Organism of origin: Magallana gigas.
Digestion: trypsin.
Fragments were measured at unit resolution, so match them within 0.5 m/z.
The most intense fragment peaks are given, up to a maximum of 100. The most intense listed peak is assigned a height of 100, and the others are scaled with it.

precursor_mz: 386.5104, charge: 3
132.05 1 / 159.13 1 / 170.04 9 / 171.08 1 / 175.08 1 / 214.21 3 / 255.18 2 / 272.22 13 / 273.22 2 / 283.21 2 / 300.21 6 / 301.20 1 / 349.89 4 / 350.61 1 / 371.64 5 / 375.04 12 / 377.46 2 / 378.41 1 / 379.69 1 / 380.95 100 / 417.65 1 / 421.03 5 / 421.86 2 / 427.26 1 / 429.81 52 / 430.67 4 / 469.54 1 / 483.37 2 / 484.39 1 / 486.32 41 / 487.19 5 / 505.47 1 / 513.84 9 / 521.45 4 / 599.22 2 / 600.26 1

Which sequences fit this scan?
WIC[Carbamidomethyl]VGDHDR (confidence 0.99)

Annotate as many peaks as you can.
429.81: y7++, 486.32: y8++, 349.89: y6++, 214.21: y3++, 599.22: y5+

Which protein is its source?
Plancitoxin-1 (A0A8W8LCQ8), residues 305 to 313; number of other genes with the same peptide: 1.

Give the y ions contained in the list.
y3, y5, y6, y7 and y8.

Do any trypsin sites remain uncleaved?
None.